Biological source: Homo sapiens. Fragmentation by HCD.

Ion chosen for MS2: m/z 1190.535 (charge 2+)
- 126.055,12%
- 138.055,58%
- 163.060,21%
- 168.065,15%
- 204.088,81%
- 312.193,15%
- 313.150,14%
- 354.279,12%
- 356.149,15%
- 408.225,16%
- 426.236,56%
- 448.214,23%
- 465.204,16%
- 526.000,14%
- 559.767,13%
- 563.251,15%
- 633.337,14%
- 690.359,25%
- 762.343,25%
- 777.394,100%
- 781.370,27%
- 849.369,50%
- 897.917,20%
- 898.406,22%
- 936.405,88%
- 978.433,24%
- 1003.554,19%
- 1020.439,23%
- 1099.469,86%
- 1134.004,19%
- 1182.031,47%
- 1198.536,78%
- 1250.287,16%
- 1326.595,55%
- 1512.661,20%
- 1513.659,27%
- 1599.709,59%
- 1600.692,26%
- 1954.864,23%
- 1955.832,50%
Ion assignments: y4 448.214, y5 +D 563.251, y7 +AQ 762.343, y8 +S 849.369, y9 +S 936.405, y10 +Y 1099.469, y11 +V 1198.536, y12 +Q 1326.595, y13 +W 1512.661, y14 +S 1599.709, y17 +PEE 1954.864, y20^2 +PTN 1134.004, b3 +LPT 312.193, b4 +N 426.236, b7 +PEE 781.370, b4-18 408.225, precursor-17^2 1182.031, int(PTN) 313.150, int(PEE) 356.149, y13 iso1 1513.659
Proposed peptides:
  LPTNPEESWQVYSSAQDSEGR - 0.99
Calculated monoisotopic mass: 2379.0615 Da | Share of listed intensity explained: 57% | Bond coverage: 13 of 20 | Observed mass: 2379.055 Da